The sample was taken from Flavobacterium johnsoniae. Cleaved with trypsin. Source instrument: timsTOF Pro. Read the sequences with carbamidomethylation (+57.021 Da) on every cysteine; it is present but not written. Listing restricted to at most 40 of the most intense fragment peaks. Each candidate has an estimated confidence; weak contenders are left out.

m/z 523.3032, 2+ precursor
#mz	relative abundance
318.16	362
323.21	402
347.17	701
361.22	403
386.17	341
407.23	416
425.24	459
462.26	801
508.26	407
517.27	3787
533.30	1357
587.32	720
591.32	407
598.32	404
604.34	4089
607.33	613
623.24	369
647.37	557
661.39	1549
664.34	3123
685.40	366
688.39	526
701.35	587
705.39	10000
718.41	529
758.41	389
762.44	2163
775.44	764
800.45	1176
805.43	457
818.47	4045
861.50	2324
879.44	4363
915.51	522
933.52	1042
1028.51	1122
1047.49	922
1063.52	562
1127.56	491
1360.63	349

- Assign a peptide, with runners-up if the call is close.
  LNITAATVSR
How sure: 99%

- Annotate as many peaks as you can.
  y3+ +VSR = 361.22; y4+ +T = 462.26; y5+ +A = 533.30; y6+ +A = 604.34; y7+ +T = 705.39; y8+ +I = 818.47; y6-NH3+ = 587.32; y8-H2O+ = 800.45; y9-NH3+ = 915.51; b3-H2O+ = 323.21; b4-NH3+ = 425.24

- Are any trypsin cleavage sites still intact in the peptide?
  Zero missed sites.

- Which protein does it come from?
  Transcriptional regulator, LacI family (SAMN05444388_10712, A0A1M6YIN9), residues 14 to 23 (not unique: other genes encoding it, 1).